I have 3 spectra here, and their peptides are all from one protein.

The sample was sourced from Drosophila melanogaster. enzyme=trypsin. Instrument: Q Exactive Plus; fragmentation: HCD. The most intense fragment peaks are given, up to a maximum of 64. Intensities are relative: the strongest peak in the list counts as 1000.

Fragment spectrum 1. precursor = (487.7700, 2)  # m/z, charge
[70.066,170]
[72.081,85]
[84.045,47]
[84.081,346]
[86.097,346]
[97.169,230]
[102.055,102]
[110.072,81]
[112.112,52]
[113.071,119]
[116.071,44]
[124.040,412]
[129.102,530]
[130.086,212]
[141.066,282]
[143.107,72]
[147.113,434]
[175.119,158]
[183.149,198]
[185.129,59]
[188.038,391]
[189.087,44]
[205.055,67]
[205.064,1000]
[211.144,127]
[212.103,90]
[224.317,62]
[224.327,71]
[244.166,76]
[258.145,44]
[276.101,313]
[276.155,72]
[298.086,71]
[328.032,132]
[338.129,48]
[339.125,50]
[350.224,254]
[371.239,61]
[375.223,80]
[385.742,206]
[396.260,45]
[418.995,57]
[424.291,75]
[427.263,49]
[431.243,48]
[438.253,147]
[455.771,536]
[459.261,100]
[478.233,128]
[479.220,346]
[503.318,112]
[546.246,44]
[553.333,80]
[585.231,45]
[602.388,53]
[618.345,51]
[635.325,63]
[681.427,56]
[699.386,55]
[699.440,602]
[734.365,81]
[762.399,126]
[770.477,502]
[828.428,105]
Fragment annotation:
y1 147.113
y2 276.155
y3 375.223
y4 503.318
y5 602.388
y6 699.440
y6 2+ 350.224
y7 770.477
y7 2+ 385.742
y8 2+ 459.261
b2 205.064
b3 276.101
b7 699.386
b8 828.428
y1-H2O 129.102
y1-NH3 130.086
y2-H2O 258.145
y6-H2O 681.427
y8-CH4SO 2+ 427.263
b2-CH4SO 141.066
b3-CH4SO 212.103
p-CH4SO 2+ 455.771
int. APVK 396.260
int. PVKV 424.291
int. PVKVE 553.333
imm. P 70.066
imm. V 72.081
imm. E-H2O 84.045
imm. K-NH3 84.081
imm. E 102.055
Peptide call: GM[Oxidation]APVKVEK
Posterior probability: 99%
Also possible: none

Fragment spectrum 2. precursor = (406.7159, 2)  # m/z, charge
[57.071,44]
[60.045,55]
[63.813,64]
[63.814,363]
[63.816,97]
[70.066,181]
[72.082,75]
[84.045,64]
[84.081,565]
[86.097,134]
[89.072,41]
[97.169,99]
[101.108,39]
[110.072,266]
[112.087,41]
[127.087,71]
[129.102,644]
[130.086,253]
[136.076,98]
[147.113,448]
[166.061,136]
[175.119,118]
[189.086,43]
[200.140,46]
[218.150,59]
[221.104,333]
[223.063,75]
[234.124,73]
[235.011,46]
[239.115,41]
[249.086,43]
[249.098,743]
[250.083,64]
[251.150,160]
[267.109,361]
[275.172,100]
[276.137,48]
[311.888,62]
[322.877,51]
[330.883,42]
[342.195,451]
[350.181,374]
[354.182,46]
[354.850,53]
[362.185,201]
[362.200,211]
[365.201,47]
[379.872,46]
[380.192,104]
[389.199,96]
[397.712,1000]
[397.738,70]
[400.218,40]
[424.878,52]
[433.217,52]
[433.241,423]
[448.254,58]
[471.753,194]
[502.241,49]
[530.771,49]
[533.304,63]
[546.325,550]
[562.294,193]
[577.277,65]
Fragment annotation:
y1 147.113
y2 218.150
y3 275.172
y4 362.200
y5 433.241
y6 546.325
y7 2+ 342.195
b2 267.109
b3 380.192
y1-H2O 129.102
y1-NH3 130.086
y2-H2O 200.140
b2-H2O 249.098
b3-H2O 362.185
b4-H2O 433.217
b6-H2O 577.277
a2 239.115
p-H2O 2+ 397.712
int. HL 251.150
imm. S 60.045
imm. E-H2O 84.045
imm. K-NH3 84.081
imm. L/I 86.097
imm. K 101.108
imm. H 110.072
Peptide call: EHLASGAK
Posterior probability: 99%
Also possible: none

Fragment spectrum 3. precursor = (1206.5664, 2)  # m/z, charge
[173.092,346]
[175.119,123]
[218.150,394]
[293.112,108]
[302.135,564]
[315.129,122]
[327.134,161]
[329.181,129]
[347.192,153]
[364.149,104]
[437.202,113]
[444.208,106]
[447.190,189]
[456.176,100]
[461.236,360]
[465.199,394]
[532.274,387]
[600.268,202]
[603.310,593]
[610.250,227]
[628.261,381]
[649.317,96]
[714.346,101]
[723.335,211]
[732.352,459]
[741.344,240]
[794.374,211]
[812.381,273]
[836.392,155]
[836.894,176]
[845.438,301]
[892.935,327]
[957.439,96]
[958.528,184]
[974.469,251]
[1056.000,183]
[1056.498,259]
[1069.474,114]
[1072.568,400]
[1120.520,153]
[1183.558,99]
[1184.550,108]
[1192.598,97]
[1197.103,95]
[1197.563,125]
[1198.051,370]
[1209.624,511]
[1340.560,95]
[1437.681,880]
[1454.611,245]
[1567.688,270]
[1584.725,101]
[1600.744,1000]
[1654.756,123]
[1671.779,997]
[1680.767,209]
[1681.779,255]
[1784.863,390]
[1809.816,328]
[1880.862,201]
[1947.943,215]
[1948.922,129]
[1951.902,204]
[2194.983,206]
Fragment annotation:
y2 218.150
y3 347.192
y4 461.236
y5 532.274
y6 603.310
y7 732.352
y8 845.438
y9 958.528
y10 1072.568
y11 1209.624
y12 1437.681
y13 1600.744
y14 1671.779
y14 2+ 836.392
y15 1784.863
y15 2+ 892.935
y16 1947.943
y16 2+ 974.469
y17 2+ 1056.000
y18 2+ 1120.520
b2 173.092
b3 302.135
b4 465.199
b5 628.261
b6 741.344
b7 812.381
b10 1340.560
b11 1454.611
b12 1567.688
b13 1680.767
b14 1809.816
b15 1880.862
b16 1951.902
b18 2194.983
y3-H2O 329.181
y4-NH3 444.208
y7-H2O 714.346
y11-NH3 1192.598
y14-NH3 1654.756
b4-H2O 447.190
b5-H2O 610.250
b6-H2O 723.335
b7-H2O 794.374
b8-H2O 957.439
a4 437.202
a5 600.268
p-H2O 2+ 1197.563
p-NH3 2+ 1198.051
int. EY 293.112
int. ANE 315.129
int. YY 327.134
int. AEY 364.149
int. EYY 456.176
y14 2+ isotope 836.894
y17 2+ isotope 1056.498
b13 isotope 1681.779
Peptide call: TAEYYLAYC[Nethylmaleimide]HNLLEAANEAK
Posterior probability: 99%
Also possible: none

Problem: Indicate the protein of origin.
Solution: Protein slender lobes (sle, Q8INM3).

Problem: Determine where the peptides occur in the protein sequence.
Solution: GMAPVKVEK (1167-1175), TAEYYLAYCHNLLEAANEAK (1176-1195), EHLASGAK (1201-1208).

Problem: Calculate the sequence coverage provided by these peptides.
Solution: Of 1420 residues, they cover 37 (3%).